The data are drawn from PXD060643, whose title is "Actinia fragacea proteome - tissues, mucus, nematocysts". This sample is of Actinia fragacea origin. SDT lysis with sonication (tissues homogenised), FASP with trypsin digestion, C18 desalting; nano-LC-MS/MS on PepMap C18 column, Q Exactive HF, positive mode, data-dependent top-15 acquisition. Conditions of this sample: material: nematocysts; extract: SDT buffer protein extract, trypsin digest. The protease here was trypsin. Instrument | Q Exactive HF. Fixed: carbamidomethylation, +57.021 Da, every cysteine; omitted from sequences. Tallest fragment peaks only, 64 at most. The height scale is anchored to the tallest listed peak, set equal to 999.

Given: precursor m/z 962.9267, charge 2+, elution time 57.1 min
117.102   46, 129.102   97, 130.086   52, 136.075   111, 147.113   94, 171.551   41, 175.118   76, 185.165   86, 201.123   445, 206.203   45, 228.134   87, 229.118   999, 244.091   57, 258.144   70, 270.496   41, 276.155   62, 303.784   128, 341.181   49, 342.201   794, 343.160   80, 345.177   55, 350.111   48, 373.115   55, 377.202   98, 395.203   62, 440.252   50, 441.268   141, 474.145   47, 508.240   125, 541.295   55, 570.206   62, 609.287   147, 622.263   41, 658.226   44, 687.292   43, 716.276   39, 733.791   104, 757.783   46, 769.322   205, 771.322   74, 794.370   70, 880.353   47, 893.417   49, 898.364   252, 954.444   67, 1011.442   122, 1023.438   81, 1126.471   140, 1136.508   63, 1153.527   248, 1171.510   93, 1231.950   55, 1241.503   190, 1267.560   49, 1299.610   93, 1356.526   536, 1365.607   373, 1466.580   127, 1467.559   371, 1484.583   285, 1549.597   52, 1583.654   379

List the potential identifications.
DIIVQDDDIECTMTEK
Certainty: 0.99

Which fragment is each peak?
| m/z | ion |
|---|---|
| 147.113 | y1 |
| 276.155 | y2 |
| 377.202 | y3 |
| 508.240 | y4 |
| 609.287 | y5 |
| 769.322 | y6 |
| 898.364 | y7 |
| 1011.442 | y8 |
| 1126.471 | y9 |
| 1241.503 | y10 |
| 1356.526 | y11 |
| 1484.583 | y12 |
| 1583.654 | y13 |
| 229.118 | b2 |
| 342.201 | b3 |
| 441.268 | b4 |
| 129.102 | y1-H2O |
| 130.086 | y1-NH3 |
| 258.144 | y2-H2O |
| 880.353 | y7-H2O |
| 1466.580 | y12-H2O |
| 1467.559 | y12-NH3 |
| 733.791 | y12-H2O(2+) |
| 201.123 | a2 |
| 228.134 | int(VQ) |
| 244.091 | int(QD) |
| 343.160 | int(VQD) |
| 474.145 | int(QDDD) |
Another precursor seems to contribute: TGVSLTPDPYATISCEGR/2 at m/z 962.46, with y1 175.118, b4 345.177, y8 893.417, y10 1153.527, y12 1365.607